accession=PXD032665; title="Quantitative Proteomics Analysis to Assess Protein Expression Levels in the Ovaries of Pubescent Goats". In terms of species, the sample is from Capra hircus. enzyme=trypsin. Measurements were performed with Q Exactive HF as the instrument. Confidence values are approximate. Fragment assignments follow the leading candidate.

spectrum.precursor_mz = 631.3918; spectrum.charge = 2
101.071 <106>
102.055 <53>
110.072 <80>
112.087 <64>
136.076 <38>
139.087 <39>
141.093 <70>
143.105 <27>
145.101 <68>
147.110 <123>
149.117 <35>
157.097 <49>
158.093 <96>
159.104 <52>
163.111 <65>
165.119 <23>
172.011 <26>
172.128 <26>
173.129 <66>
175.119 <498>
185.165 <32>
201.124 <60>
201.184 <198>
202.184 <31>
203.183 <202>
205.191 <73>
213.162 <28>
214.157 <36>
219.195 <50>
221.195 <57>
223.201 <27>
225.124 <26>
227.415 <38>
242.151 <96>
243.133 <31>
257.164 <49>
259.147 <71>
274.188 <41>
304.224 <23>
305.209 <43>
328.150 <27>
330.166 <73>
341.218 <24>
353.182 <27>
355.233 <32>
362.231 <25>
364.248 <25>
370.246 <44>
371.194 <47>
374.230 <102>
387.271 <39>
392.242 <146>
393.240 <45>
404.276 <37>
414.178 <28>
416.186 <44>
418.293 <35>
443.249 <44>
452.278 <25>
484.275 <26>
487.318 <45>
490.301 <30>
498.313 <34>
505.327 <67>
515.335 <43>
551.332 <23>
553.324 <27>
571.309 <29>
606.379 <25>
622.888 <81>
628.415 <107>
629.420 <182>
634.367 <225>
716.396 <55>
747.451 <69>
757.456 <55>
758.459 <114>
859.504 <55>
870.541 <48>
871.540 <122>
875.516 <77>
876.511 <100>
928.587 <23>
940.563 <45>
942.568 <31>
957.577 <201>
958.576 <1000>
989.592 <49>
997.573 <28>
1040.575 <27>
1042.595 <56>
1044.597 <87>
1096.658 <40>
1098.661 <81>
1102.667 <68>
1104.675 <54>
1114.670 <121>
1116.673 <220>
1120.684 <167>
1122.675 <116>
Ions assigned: 175.119: y1+ +R; 274.188: y2+ +V; 387.271: y3+ +L; 515.335: y4+ +Q; 628.415: y5+ +L; 757.456: y6+ +E; 870.541: y7+ +I; 392.242: b1+ +[iTRAQ8plex]-S; 505.327: b2+ +I; 634.367: b3+ +E; 747.451: b4+ +L; 875.516: b5+ +Q; 158.093: y1-NH3+; 257.164: y2-NH3+; 370.246: y3-NH3+; 487.318: b2-H2O+; 364.248: a1+; 606.379: a3+; 622.888: p-NH3++; 341.218: internal QLV; 353.182: internal ELQ-H2O; 355.233: internal LQL; 371.194: internal ELQ; 484.275: internal IELQ; 101.071: imm(Q); 102.055: imm(E); 112.087: imm(R-NH3)
Proposed sequence: [iTRAQ8plex]-SIELQLVR (secure)
Calculated monoisotopic mass: 1260.7708 Da
Mass error: -1.4 ppm
Intensity explained: 28%
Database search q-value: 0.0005
Observed mass: 1260.769 Da
Order not fixed by the main ion series: none